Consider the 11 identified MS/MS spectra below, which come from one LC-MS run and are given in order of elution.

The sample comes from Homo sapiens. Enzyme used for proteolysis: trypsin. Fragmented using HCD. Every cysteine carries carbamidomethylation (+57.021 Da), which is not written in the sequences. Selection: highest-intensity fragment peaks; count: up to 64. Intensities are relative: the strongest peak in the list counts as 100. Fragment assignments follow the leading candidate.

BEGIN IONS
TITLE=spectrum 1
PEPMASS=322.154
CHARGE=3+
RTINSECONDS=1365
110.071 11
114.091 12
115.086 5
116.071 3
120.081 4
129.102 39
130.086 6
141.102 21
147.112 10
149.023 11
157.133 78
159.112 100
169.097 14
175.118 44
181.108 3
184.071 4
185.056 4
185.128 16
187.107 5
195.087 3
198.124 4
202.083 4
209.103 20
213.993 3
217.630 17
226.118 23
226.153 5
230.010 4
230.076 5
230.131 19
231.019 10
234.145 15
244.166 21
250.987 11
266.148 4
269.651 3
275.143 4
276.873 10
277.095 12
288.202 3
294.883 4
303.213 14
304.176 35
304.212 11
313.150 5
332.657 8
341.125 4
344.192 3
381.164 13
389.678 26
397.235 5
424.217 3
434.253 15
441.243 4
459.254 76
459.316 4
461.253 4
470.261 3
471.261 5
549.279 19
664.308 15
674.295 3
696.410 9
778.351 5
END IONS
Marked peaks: y(1) (175.118), y(2) (303.213), y(3) (434.253), y(3)++ (217.630), y(4) (549.279), y(4)++ (275.143), y(5) (664.308), y(5)++ (332.657), y(6) (778.351), y(6)++ (389.678), b(2) (187.107), y(6)-NH3++ (381.164), b(2)-H2O (169.097), a(2) (159.112)
Candidate: SVNDDMKR (prob. 99%)
Source protein: Mediator of RNA polymerase II transcription subunit 14 (MED14, O60244)
Position in protein: 481-488
Precursor neutral mass: 963.440 Da
Residues whose order the peaks leave open: S1-V2

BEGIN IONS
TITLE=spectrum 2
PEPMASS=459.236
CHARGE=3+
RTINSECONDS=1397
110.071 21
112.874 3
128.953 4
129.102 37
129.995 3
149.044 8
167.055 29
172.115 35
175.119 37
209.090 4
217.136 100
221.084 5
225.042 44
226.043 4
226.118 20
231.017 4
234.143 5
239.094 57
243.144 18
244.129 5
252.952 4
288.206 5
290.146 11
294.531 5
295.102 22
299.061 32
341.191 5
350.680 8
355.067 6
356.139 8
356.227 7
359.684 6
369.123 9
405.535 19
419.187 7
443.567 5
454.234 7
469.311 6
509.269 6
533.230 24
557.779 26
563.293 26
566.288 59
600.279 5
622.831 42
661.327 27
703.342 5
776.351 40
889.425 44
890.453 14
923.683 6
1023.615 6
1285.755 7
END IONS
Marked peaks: y(1) (175.119), y(2) (290.146), y(3) (419.187), y(4) (533.230), y(5) (661.327), y(6) (776.351), y(7) (889.425), y(8)++ (509.269), y(9)++ (566.288), y(10)++ (622.831), y(9)-NH3++ (557.779), a(2) (217.136), internal-NK (243.144), internal-DK (244.129), internal-INK (356.227), internal-INKI (469.311)
Candidate: MINKIDKNEDR (prob. 99%)
Source protein: Mediator of RNA polymerase II transcription subunit 15 (MED15, Q96RN5)
Position in protein: 549-559
Precursor neutral mass: 1374.686 Da
Residues whose order the peaks leave open: none

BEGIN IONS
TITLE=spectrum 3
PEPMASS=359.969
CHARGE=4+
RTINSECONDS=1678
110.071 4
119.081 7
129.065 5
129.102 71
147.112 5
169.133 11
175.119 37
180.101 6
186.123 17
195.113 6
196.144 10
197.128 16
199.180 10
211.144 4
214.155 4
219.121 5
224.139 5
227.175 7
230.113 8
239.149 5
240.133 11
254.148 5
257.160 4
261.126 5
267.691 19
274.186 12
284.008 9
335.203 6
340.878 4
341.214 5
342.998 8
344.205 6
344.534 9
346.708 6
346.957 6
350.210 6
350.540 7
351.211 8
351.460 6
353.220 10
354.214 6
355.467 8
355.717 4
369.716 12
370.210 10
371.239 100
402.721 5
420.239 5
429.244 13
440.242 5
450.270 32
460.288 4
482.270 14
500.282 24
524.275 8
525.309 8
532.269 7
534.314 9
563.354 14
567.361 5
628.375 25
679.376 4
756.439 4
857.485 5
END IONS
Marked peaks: y(1) (175.119), y(2) (274.186), y(3) (371.239), y(3)++ (186.123), y(4) (500.282), y(5) (628.375), y(6) (756.439), y(7) (857.485), y(7)++ (429.244), y(9)++ (534.314), b(6)++ (341.214), y(2)-NH3 (257.160), y(3)-NH3 (354.214), y(4)-H2O (482.270), y(6)-H2O++ (369.716), y(6)-NH3++ (370.210), y(7)-H2O++ (420.239), b(2)-H2O (224.139), b(3)-NH3 (353.220), b(4)-NH3 (450.270), b(5)-NH3 (563.354), b(8)-H2O++ (460.288), a(2) (214.155), precursor-H2O++++ (355.467), internal-PV-CO (169.133), internal-PV (197.128), internal-PL (211.144), internal-TQ (230.113), precursor-H2O++++ isotope (355.717)
Candidate: QIKPLTQKEPVR (prob. 99%)
Source protein: Mediator of RNA polymerase II transcription subunit 26 (MED26, O95402)
Position in protein: 433-444
Precursor neutral mass: 1435.847 Da
Residues whose order the peaks leave open: Q1-K3, P4-L5

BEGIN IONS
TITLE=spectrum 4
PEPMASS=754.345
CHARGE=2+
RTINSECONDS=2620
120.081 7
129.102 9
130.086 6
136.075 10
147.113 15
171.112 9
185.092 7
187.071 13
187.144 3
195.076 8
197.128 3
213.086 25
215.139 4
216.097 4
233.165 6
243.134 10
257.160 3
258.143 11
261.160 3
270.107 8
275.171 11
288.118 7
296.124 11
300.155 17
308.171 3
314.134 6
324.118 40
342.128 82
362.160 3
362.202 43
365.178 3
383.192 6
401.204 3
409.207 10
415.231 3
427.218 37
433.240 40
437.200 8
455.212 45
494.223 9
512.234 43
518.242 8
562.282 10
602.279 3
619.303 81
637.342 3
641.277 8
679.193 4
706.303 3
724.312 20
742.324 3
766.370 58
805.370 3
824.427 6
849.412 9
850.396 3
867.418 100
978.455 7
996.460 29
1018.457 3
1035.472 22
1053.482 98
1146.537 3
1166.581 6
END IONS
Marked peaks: y(1) (147.113), y(2) (275.171), y(3) (362.202), y(4) (433.240), y(5) (562.282), y(6) (619.303), y(7) (766.370), y(8) (867.418), y(9) (996.460), y(10) (1053.482), b(2) (213.086), b(3) (342.128), b(4) (455.212), b(5) (512.234), b(6) (641.277), b(7) (742.324), y(1)-H2O (129.102), y(1)-NH3 (130.086), y(2)-H2O (257.160), y(2)-NH3 (258.143), y(4)-H2O (415.231), y(6)-NH3 (602.279), y(8)-H2O (849.412), y(8)-NH3 (850.396), y(9)-H2O (978.455), y(10)-H2O (1035.472), y(10)-H2O++ (518.242), b(2)-H2O (195.076), b(3)-H2O (324.118), b(4)-H2O (437.200), b(5)-H2O (494.223), b(7)-H2O (724.312), a(2) (185.092), a(3) (314.134), a(4) (427.218), internal-LG (171.112), internal-GE (187.071), internal-EL-CO (215.139), internal-SQ (216.097), internal-EL (243.134), internal-GET-H2O (270.107), internal-GET (288.118), internal-ELG (300.155), internal-TELG (401.204), imm F (120.081)
Candidate: (-17.03)-QTELGETFGEASQK (prob. 99%)
Source protein: Mediator of RNA polymerase II transcription subunit 13-like (MED13L, Q71F56)
Position in protein: 1809-1822
Precursor neutral mass: 1506.675 Da
Residues whose order the peaks leave open: Q1-T2

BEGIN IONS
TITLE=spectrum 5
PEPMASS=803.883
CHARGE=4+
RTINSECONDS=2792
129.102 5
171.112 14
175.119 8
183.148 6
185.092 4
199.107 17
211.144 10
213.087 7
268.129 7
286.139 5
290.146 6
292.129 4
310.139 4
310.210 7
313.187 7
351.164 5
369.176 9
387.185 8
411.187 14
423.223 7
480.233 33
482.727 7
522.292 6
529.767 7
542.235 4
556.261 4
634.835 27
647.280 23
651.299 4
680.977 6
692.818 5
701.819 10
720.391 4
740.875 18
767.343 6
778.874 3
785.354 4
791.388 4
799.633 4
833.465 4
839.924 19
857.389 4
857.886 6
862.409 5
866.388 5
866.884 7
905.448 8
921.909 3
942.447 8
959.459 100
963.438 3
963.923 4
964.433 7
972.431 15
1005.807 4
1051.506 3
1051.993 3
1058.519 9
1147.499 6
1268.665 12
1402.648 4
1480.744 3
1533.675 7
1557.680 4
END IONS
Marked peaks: y(1) (175.119), y(2) (290.146), y(5) (647.280), y(7) (862.409), y(8) (959.459), y(8)++ (480.233), y(9) (1058.519), y(9)++ (529.767), y(11) (1268.665), y(11)++ (634.835), y(13) (1480.744), y(13)++ (740.875), y(15)++ (839.924), y(16)++ (905.448), y(24)+++ (942.447), b(2) (199.107), b(3) (286.139), b(4) (387.185), b(9)++ (482.727), b(10)++ (556.261), b(12)++ (701.819), b(13) (1533.675), b(13)++ (767.343), b(15)++ (866.388), b(17)++ (972.431), b(3)-H2O (268.129), b(4)-H2O (369.176), b(12)-H2O++ (692.818), b(15)-H2O++ (857.389), b(15)-NH3++ (857.886), b(17)-NH3++ (963.923), a(2) (171.112), internal-PL-CO (183.148), internal-PS (185.092), internal-PL (211.144), internal-PD (213.087), internal-YQ (292.129), internal-PDP (310.139), internal-PLV (310.210), internal-PSK (313.187), internal-PTPD (411.187), internal-PDPL (423.223), internal-PDPLV (522.292), b(15)++ isotope (866.884), b(17)-NH3++ isotope (964.433)
Candidate: TPSTPQSQHFYQMPTPDPLVPSKPMEDR selected as M+1 (prob. 90%)
Source protein: Mediator of RNA polymerase II transcription subunit 13 (MED13, Q9UHV7)
Position in protein: 551-578
Precursor neutral mass: 3211.503 Da (M+1 peak)
Residues whose order the peaks leave open: T1-P2, P5-H9, Y11-Q12, P14-T15, P16-D17, P18-L19, S22-K23, P24-E26

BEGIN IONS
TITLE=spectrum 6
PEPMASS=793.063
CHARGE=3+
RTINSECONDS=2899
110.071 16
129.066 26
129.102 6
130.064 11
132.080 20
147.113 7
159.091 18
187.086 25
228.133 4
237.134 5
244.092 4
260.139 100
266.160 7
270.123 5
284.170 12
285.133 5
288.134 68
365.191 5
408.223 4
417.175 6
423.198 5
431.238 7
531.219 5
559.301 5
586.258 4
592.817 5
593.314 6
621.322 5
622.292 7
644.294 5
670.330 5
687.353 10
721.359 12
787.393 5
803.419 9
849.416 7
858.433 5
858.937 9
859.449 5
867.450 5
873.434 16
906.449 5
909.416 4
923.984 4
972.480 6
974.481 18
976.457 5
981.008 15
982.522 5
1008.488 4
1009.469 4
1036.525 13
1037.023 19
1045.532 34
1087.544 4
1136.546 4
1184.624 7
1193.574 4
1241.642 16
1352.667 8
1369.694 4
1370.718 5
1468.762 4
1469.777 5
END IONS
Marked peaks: y(1) (147.113), y(2) (284.170), y(3) (431.238), y(4) (559.301), y(5) (687.353), y(6) (873.434), y(7) (974.481), y(9) (1184.624), y(9)++ (592.817), y(10) (1241.642), y(10)++ (621.322), y(11) (1369.694), y(12) (1468.762), y(13)++ (803.419), y(14)++ (867.450), y(15)++ (923.984), y(16)++ (981.008), y(17)++ (1045.532), b(2) (288.134), b(3) (417.175), b(4) (531.219), b(5) (644.294), b(7) (909.416), b(8) (1008.488), b(9) (1136.546), b(10) (1193.574), y(1)-H2O (129.102), y(2)-H2O (266.160), y(5)-NH3 (670.330), y(11)-NH3 (1352.667), y(14)-H2O++ (858.433), y(14)-NH3++ (858.937), y(16)-NH3++ (972.480), y(17)-H2O++ (1036.525), y(17)-NH3++ (1037.023), b(2)-H2O (270.123), a(2) (260.139), precursor-NH3+++ (787.393), internal-NI (228.133), internal-HV (237.134), internal-EN (244.092), internal-FH (285.133), internal-QHV (365.191), imm H (110.071), imm W (159.091), y(9)++ isotope (593.314), y(12) isotope (1469.777)
Candidate: TWENIQHVQGPLTWQQFHK (prob. 99%)
Source protein: Mediator of RNA polymerase II transcription subunit 13-like (MED13L, Q71F56)
Position in protein: 1346-1364
Precursor neutral mass: 2376.167 Da
Residues whose order the peaks leave open: T1-W2, P11-L12

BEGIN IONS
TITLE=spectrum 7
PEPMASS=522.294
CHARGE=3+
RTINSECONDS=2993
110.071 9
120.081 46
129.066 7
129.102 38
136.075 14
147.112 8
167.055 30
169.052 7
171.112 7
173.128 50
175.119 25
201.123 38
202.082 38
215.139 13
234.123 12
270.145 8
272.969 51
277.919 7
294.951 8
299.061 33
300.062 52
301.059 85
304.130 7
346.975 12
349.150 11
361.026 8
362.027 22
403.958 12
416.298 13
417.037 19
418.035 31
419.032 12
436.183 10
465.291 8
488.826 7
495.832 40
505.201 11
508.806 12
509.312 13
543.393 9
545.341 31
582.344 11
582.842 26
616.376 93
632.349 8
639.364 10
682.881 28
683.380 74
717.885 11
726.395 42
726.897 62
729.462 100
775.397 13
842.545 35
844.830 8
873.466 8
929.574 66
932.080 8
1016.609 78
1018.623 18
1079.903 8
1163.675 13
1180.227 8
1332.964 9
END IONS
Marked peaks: y(1) (175.119), y(3) (416.298), y(4) (545.341), y(5) (616.376), y(6) (729.462), y(7) (842.545), y(8) (929.574), y(8)++ (465.291), y(9) (1016.609), y(9)++ (508.806), y(10) (1163.675), y(10)++ (582.344), y(11)++ (639.364), y(12)++ (682.881), y(13)++ (726.395), b(2) (201.123), y(13)-NH3++ (717.885), b(3)-H2O (270.145), a(2) (173.128), internal-SN (202.082), internal-SNF (349.150), internal-SSNF (436.183), imm F (120.081), y(9)++ isotope (509.312), y(13)++ isotope (726.897)
Candidate: ISSNFSSIIAEKLR (prob. 99%)
Source protein: Mediator of RNA polymerase II transcription subunit 12 (MED12, Q93074)
Position in protein: 69-82
Precursor neutral mass: 1563.860 Da
Residues whose order the peaks leave open: K12-L13

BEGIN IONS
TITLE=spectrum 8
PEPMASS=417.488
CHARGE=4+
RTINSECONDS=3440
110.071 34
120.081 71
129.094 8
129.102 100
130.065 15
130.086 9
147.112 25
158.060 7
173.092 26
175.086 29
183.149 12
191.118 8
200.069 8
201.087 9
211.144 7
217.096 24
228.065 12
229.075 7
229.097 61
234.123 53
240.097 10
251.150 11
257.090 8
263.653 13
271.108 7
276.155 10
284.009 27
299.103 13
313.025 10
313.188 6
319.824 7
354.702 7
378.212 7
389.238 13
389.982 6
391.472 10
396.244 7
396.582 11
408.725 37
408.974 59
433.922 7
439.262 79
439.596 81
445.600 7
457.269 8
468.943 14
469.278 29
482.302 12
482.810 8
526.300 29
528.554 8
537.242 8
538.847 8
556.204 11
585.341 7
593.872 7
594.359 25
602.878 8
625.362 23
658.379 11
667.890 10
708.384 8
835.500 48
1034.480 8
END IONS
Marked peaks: y(1) (147.112), y(2) (276.155), y(3) (389.238), y(4) (526.300), y(4)++ (263.653), y(5) (625.362), y(5)++ (313.188), y(7) (835.500), y(8)++ (482.302), y(9)++ (538.847), y(10)++ (602.878), y(12)+++ (468.943), y(1)-H2O (129.102), y(1)-NH3 (130.086), y(10)-H2O++ (593.872), y(10)-NH3++ (594.359), y(11)-H2O++ (658.379), a(2) (234.123), imm H (110.071), imm F (120.081), y(12)+++ isotope (469.278)
Candidate: NFAEQLKPLVHLEK selected as M+1 (prob. 90%)
Source protein: Mediator of RNA polymerase II transcription subunit 18 (MED18, Q9BUE0)
Position in protein: 188-201
Precursor neutral mass: 1665.923 Da (M+1 peak)
Residues whose order the peaks leave open: N1-F2, A3-E4, P8-L9

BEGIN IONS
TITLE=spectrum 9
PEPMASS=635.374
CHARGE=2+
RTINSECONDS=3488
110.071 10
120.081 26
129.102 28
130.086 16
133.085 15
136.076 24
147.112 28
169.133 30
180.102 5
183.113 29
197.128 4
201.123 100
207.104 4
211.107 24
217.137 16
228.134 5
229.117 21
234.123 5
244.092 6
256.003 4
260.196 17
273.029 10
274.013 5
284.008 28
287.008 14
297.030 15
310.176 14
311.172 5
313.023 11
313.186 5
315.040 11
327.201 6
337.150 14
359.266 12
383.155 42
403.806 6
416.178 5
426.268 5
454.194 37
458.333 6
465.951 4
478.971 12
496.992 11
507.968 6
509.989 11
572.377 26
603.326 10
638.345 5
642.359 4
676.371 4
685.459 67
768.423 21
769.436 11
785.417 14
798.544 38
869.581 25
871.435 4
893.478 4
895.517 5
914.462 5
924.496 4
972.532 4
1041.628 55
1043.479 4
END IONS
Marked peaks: y(1) (147.112), y(2) (260.196), y(3) (359.266), y(4) (458.333), y(5) (572.377), y(6) (685.459), y(7) (798.544), y(8) (869.581), y(10) (1041.628), b(2) (229.117), y(1)-H2O (129.102), y(1)-NH3 (130.086), b(2)-H2O (211.107), b(4)-H2O (383.155), b(5)-H2O (454.194), b(9)-H2O (893.478), a(2) (201.123), internal-LN (228.134), internal-GN(+0.98)A (244.092), internal-NVV (313.186), internal-LNV (327.201), internal-LNVV (426.268)
Candidate: EVGN(+0.98)ALLNVVLK (prob. 99%)
Source protein: Mediator of RNA polymerase II transcription subunit 23 (MED23, Q9ULK4)
Position in protein: 1121-1132
Precursor neutral mass: 1268.733 Da
Residues whose order the peaks leave open: E1-V2, G3-N4

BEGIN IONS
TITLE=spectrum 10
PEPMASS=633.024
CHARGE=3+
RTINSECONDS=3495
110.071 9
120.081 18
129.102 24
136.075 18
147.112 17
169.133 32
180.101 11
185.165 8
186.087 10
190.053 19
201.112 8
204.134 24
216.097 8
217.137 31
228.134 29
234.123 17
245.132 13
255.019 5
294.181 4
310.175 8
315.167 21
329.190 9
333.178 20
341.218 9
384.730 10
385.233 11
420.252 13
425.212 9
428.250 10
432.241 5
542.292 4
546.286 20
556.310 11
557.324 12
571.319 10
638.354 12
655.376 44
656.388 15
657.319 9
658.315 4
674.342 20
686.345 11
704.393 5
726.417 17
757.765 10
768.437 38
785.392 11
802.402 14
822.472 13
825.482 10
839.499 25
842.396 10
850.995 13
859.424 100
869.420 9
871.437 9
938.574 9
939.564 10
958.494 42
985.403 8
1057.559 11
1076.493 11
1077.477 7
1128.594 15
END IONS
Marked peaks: y(1) (147.112), y(2) (204.134), y(3) (333.178), y(4) (432.241), y(5) (546.286), y(6) (674.342), y(7) (802.402), y(8) (859.424), y(9) (958.494), y(10) (1057.559), y(11) (1128.594), b(2) (228.134), b(3) (341.218), b(4) (428.250), b(5) (556.310), b(6) (655.376), b(8) (839.499), b(9) (938.574), y(1)-H2O (129.102), y(3)-H2O (315.167), y(6)-NH3 (657.319), y(8)-NH3 (842.396), b(6)-NH3 (638.354), b(8)-NH3 (822.472), internal-GQ (186.087), internal-SQ (216.097)
Candidate: INISQVIAVVGQQNVEGK selected as M+1 (prob. 90%)
Source protein: DNA-directed RNA polymerase II subunit RPB1 (POLR2A, P24928)
Position in protein: 779-796
Precursor neutral mass: 1896.050 Da (M+1 peak)
Residues whose order the peaks leave open: I1-N2

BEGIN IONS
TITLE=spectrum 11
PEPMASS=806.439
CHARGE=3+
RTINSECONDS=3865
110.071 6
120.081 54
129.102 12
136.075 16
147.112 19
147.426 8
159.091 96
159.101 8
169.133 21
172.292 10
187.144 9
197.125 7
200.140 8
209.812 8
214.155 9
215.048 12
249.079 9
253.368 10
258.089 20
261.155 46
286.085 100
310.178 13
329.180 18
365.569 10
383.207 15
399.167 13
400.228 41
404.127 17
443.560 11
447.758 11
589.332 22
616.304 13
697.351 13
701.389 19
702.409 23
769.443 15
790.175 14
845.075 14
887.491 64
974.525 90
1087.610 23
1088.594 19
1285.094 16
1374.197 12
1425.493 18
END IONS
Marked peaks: y(1) (147.112), y(2) (261.155), y(5) (589.332), y(6) (702.409), y(8) (887.491), y(9) (974.525), y(10) (1087.610), y(1)-H2O (129.102), y(13)-NH3++ (701.389), b(2)-H2O (197.125), b(3)-H2O (383.207), a(2) (187.144), internal-LNT (329.180), imm F (120.081), imm W (159.091)
Candidate: LTWPSVLDSFALLSGQLNTLNK (prob. 90%)
Source protein: Mediator of RNA polymerase II transcription subunit 8 (MED8, Q96G25)
Position in protein: 40-61
Precursor neutral mass: 2416.295 Da
Residues whose order the peaks leave open: L1-L12, G15-Q16, N18-L20